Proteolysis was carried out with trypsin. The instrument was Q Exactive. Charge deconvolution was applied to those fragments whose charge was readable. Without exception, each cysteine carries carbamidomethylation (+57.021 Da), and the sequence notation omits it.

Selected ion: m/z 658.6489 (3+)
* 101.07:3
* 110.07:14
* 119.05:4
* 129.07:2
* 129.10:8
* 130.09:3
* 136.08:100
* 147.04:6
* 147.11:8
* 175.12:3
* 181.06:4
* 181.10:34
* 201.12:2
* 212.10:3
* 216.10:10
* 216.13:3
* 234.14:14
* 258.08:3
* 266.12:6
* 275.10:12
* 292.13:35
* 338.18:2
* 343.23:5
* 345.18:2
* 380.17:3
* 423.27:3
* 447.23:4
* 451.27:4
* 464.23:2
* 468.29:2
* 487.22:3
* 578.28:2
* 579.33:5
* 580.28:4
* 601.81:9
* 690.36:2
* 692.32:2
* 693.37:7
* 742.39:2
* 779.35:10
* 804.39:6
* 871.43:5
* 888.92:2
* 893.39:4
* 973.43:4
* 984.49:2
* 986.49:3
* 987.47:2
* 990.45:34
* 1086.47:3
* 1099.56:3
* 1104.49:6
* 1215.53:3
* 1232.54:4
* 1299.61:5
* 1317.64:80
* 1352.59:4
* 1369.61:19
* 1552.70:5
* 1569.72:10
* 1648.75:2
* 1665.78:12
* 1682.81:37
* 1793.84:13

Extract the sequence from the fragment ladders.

The precursor's neutral mass is 1972.925 Da, given m/z 658.6489 and charge 3+.

From a start of water plus a proton (19.018), the y ions read from the C-terminal end:
y1 147.11: +128.09 = K
y2 234.14: +87.03 = S
y4 464.23: +230.09 = a mass that would fit E + T, or M + V
y5 578.28: +114.05 = N
y6 692.32: +114.04 = N
y7 779.35: +87.03 = S
y8 893.39: +114.04 = N
y9 990.45: +97.06 = P
y10 1104.49: +114.04 = N
y11 1232.54: +128.05 = Q
y12 1369.61: +137.07 = H
y14 1569.72: +200.11 = a mass that would fit L/I + S, or T + V
y15 1682.81: +113.09 = L/I
Interval from the last y ion to the full peptide (MH+): 291.12 = a mass that would fit Q + Y

We read the b series from the N-terminus, starting from a proton (1.007):
b2 292.13: +291.12 = a mass that would fit Q + Y
b ion 742.39: +450.26 = an unresolved gap
b ion 984.49: +242.10 = a mass that would fit N + Q

Together the steps give <291.12>L<200.11>HQNPNSNN<230.09>SK, with each open stretch written as its mass. Read L as L or I.

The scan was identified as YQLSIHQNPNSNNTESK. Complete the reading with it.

291.12: YQ, 291.122 by calculation
200.11: SI, 200.116 by calculation
230.09: TE, 230.090 by calculation
Total: 1972.924 Da calculated, 1972.925 Da from the precursor.

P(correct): 99%
Assigned peaks: 101.07: imm. Q, 110.07: imm. H, 129.10: y1-H2O+, 130.09: y1-NH3+, 136.08: imm. Y, 147.11: y1+, 201.12: internal LS, 212.10: internal NP, 216.10: internal NT, 216.13: y2-H2O+, 234.14: y2+, 266.12: internal HQ, 275.10: b2-NH3+, 292.13: b2+, 338.18: internal SIH, 345.18: y3-H2O+, 380.17: internal HQN, 451.27: internal LSIH, 464.23: y4+, 487.22: y9-NH3++, 578.28: y5+, 692.32: y6+, 742.39: b6+, 779.35: y7+, 893.39: y8+, 973.43: y9-NH3+, 984.49: b8+, 987.47: precursor++, 990.45: y9+, 1086.47: y10-H2O+, 1104.49: y10+, 1215.53: y11-NH3+, 1232.54: y11+, 1352.59: y12-NH3+, 1369.61: y12+, 1552.70: y14-NH3+, 1569.72: y14+, 1665.78: y15-NH3+, 1682.81: y15+, 1793.84: y16-NH3+